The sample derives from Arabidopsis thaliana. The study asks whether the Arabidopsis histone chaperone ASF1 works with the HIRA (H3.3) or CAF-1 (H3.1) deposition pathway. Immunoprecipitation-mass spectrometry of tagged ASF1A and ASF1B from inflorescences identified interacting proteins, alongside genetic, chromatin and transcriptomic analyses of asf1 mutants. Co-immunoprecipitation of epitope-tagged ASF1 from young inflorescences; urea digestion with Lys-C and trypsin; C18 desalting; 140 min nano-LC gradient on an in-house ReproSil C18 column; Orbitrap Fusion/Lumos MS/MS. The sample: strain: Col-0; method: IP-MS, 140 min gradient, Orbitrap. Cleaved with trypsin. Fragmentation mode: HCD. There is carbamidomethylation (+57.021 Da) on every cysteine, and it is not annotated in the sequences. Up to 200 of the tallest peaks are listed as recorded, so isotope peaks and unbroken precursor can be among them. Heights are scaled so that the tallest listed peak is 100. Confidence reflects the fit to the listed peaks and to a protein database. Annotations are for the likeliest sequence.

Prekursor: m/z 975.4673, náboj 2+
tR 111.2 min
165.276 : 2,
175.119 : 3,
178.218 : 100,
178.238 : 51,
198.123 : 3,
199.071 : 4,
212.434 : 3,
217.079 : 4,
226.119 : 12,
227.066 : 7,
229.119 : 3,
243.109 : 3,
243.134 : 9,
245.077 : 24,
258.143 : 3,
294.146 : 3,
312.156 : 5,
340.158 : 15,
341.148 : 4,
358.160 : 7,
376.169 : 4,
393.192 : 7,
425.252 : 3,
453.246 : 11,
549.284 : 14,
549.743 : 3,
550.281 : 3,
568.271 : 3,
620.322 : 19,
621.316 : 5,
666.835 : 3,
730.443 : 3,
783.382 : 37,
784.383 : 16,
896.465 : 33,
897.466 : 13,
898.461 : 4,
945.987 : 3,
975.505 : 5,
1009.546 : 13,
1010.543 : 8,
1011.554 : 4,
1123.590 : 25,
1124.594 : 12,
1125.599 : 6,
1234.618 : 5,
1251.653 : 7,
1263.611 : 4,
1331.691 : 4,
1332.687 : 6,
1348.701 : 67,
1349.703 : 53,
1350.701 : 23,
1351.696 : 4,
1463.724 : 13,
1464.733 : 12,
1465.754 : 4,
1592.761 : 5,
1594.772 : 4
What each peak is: 175.119 y1; 198.123 int. PQ-CO; 217.079 a2; 226.119 int. PQ; 227.066 b2-H2O; 229.119 int. DL; 243.109 int. QN; 243.134 int. LE; 245.077 b2; 341.148 int. DPQ; 358.160 b3; 376.169 y3-NH3; 393.192 y3; 453.246 int. PQNL; 549.284 y5; 620.322 y6; 783.382 y7; 784.383 y7+i; 896.465 y8; 897.466 y8+i; 1009.546 y9; 1010.543 y9+i; 1011.554 y9+2i; 1123.590 y10; 1124.594 y10+i; 1125.599 y10+2i; 1234.618 y11-NH3; 1251.653 y11; 1331.691 y12-NH3; 1332.687 y12-NH3+i; 1348.701 y12; 1349.703 y12+i; 1350.701 y12+2i; 1351.696 y12+3i; 1463.724 y13; 1464.733 y13+i; 1592.761 y14
Sequences that fit: {"EDLEDPQNLLYAGVMSR": "99%"}
PTMs: none
Calculated mass: 1948.9200 Da
Cleavages seen: 13 of 16
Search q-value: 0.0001
Precursor neutral mass: 1948.920 Da
Residues the ladder does not order: E1-D2, G13-V14, M15-S16